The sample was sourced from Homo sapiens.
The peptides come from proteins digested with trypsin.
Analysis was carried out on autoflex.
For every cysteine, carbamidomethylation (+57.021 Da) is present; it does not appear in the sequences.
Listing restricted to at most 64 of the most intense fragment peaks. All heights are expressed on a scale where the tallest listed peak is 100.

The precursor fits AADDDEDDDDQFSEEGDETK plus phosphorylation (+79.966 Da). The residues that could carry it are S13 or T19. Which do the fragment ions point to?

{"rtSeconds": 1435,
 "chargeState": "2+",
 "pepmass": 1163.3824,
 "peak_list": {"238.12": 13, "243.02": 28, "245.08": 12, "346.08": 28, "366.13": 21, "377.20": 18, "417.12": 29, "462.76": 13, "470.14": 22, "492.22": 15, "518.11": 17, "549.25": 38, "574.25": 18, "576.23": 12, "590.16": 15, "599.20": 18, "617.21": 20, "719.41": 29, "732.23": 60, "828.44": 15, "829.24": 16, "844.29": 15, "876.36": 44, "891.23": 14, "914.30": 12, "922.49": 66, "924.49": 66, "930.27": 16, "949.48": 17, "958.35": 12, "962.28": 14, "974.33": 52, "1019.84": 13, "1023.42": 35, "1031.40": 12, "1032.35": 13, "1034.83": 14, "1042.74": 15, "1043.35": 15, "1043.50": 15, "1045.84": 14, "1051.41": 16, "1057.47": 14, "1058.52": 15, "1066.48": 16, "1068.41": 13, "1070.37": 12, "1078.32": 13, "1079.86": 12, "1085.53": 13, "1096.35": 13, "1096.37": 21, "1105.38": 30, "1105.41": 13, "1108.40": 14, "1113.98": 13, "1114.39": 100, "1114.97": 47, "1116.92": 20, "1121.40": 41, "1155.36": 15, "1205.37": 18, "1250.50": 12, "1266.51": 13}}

S13, not T19, is consistent with y3 at 377.20, y4 at 492.22 and y5 at 549.25. Site = S13; peptide = AADDDEDDDDQFS[Phospho]EEGDETK.

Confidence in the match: confident, 98%
Marked peaks: 1114.39 (parent-H3PO4(2+)), 732.23 (b7), 974.33 (y8), 876.36 (y8-H3PO4), 1121.40 (y9), 549.25 (y5), 1023.42 (y9-H3PO4), 417.12 (internal ADDD), 470.14 (b5-H2O), 617.21 (b6), 377.20 (y3), 1205.37 (b11), 599.20 (b6-H2O), 829.24 (b8-H2O), 492.22 (y4), 1043.35 (y18-H3PO4(2+)), 962.28 (b9), 1034.83 (y17(2+)), 1266.51 (y11-H3PO4)